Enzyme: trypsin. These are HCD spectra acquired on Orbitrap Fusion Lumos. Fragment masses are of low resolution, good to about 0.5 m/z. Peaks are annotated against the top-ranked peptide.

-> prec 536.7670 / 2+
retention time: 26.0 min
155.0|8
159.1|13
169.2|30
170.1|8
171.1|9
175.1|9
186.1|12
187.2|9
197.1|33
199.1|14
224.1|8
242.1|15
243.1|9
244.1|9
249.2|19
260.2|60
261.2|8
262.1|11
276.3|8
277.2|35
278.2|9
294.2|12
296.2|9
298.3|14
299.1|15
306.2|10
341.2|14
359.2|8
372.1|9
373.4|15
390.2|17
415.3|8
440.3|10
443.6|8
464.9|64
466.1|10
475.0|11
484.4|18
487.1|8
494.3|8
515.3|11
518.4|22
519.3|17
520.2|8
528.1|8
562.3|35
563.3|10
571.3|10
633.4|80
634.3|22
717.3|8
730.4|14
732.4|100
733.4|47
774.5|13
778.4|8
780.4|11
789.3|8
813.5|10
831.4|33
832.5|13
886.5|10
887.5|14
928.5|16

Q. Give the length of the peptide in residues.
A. The peptide has 10 residues.

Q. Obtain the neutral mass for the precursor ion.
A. 1071.519 Da, which is the difference m/z − 1.00728 multiplied by 2.

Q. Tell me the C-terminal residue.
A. Lysine (K).

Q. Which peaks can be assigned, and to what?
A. 262.1 y2 +DK; 390.2 y3 +Q; 562.3 y5 +GD; 633.4 y6 +A; 732.4 y7 +V; 831.4 y8 +V; 928.5 y9 +P; 464.9 y9 2+; 242.1 b2 +[+43.0058]-TP; 341.2 b3 +V; 440.3 b4 +V; 487.1 y4-H2O; 224.1 b2-H2O; 494.3 b5-NH3; 563.3 y5 isotope; 634.3 y6 isotope; 733.4 y7 isotope; 832.5 y8 isotope

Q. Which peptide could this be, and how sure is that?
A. [+43.0058]-TPVVAGDQDK (very likely)

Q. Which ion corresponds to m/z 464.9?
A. The annotation at m/z 464.9 is y9 2+, which stands for the last 9 residues (PVVAGDQDK), charge 2+.

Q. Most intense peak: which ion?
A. Peak m/z 732.4 -> y7: the last 7 residues (VAGDQDK), charge 1+.